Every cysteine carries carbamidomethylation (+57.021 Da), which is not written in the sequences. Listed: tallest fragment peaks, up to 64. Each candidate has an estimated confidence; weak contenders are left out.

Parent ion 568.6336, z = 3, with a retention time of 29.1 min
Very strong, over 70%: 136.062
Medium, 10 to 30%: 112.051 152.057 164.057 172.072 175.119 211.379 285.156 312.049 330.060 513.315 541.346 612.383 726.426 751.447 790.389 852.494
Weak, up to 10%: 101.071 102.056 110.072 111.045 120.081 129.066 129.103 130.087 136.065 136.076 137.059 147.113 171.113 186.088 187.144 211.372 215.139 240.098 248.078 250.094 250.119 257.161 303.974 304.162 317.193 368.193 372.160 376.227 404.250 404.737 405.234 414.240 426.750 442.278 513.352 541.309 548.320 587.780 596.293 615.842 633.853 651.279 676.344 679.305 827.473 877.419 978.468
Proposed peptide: RTALVANTSNM[Dioxidation]PVAAR
How sure: probable
Formula: C69H122N24O24S | Theoretical neutral mass: 1702.8785 Da | Error: +0.3 ppm | Bonds covered: 10 of 15 | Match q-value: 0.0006 | Protein's organism: Mus musculus | Stretches of unproven order: R1-L4, P12-V13
Interpreted peaks: 175.12: y1, 317.19: y3, 513.32: y5, 257.16: y5++, 676.34: y6, 790.39: y7, 877.42: y8, 978.47: y9, 442.28: b4, 541.35: b5, 612.38: b6, 726.43: b7, 827.47: b8, 414.24: b8++, 596.29: b11++, 405.23: b8-H2O++, 587.78: b11-NH3++, 513.35: a5, 285.16: int. VAN

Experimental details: Sampled organism(s): Mus musculus. Conditions of this sample: material: brain hemisphere dissociated cells; genotype: wild type (R6/2 littermate); treatment: UV cross-linked (254 nm); extract: oligo(dT) pull-down of RNA-bound peptides; method: Q Exactive HF, C18 nanoLC, DDA. Cleaved with trypsin. The data were collected using HCD fragmentation.